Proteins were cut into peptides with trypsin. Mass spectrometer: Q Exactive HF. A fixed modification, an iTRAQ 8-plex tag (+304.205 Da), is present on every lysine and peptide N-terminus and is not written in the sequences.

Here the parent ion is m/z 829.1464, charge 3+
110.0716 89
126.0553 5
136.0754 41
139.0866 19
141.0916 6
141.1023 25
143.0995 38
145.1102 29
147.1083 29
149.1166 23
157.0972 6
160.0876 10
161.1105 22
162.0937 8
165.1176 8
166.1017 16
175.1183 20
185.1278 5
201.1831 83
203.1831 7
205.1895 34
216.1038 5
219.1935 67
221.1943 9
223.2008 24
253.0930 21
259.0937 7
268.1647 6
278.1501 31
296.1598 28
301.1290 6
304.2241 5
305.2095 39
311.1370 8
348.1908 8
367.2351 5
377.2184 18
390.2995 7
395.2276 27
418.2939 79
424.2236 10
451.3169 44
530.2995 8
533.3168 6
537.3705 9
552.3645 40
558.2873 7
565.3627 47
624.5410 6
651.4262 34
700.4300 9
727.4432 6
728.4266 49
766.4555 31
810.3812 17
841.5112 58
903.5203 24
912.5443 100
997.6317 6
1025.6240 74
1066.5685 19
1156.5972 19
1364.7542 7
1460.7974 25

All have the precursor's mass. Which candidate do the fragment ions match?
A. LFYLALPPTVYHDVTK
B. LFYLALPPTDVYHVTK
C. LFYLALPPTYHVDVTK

The peptide is LFYLALPPTVYHDVTK (A).

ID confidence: 99%
Fragment ions: imm H at 110.07, imm Y at 136.08, internal LA at 185.13, internal HD at 253.09, internal PPT-H2O at 278.15, internal PPT at 296.16, internal YH at 301.13, cleaved tag at 305.21, internal FY at 311.14, internal YLA at 348.19, a1 at 390.30, internal PPTV at 395.23, b1 at 418.29, internal FYL at 424.22, y1 at 451.32, a2 at 537.37, y2 at 552.36, internal PPTVY at 558.29, b2 at 565.36, y3 at 651.43, a3 at 700.43, b3 at 728.43, y4 at 766.46, b4 at 841.51, y5 at 903.52, b5 at 912.54, a6 at 997.63, b6 at 1025.62, y6 at 1066.57, y10 at 1460.80